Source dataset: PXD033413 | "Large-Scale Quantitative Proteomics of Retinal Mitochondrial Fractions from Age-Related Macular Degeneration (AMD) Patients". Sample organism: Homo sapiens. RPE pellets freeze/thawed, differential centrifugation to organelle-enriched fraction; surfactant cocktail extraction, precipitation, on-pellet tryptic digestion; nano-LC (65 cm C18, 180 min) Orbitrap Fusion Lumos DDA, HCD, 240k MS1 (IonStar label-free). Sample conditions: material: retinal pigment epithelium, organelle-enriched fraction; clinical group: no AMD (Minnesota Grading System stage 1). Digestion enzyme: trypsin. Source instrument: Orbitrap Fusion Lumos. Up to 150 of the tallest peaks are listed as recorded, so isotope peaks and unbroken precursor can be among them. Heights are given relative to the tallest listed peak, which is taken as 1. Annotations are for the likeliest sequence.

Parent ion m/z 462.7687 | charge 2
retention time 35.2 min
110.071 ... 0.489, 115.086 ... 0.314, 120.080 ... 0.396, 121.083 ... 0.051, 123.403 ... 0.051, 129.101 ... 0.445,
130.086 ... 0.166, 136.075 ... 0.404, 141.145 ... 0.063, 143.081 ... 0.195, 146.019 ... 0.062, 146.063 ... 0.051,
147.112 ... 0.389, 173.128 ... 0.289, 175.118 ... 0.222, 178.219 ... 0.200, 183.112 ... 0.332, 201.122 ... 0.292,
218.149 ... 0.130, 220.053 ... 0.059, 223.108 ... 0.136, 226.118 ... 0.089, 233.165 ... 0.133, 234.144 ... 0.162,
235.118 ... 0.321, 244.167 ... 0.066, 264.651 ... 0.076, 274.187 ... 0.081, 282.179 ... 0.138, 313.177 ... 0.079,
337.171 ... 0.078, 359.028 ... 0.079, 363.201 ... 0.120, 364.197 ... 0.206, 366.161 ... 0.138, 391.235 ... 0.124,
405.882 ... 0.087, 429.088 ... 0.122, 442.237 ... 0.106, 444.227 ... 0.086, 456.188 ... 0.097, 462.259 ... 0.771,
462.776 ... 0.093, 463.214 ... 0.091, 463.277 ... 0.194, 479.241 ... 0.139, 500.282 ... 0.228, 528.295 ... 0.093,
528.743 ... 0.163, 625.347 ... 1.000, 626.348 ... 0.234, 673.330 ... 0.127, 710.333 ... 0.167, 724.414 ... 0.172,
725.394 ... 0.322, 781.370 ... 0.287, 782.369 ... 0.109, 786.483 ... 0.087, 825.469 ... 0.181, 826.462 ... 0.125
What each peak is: 110.071 H immonium; 129.101 y1-H2O; 130.086 y1-NH3; 147.112 y1; 173.128 a2; 183.112 b2-H2O; 201.122 b2; 264.651 y4 2+; 282.179 b3-H2O; 313.177 y5 2+; 366.161 internal PHM; 391.235 y3; 479.241 internal PHMI; 528.295 y4; 625.347 y5; 626.348 y5 M+1; 724.414 y6; 825.469 y7
Proposed peptide: VTVPHMIK (99%)
Modifications: none; Theoretical neutral mass: 923.5263 Da; Mass error: -3.7 ppm; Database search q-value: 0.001; Taxon: Homo sapiens; Measured neutral mass: 923.523 Da; Stretches of unproven order: M6-I7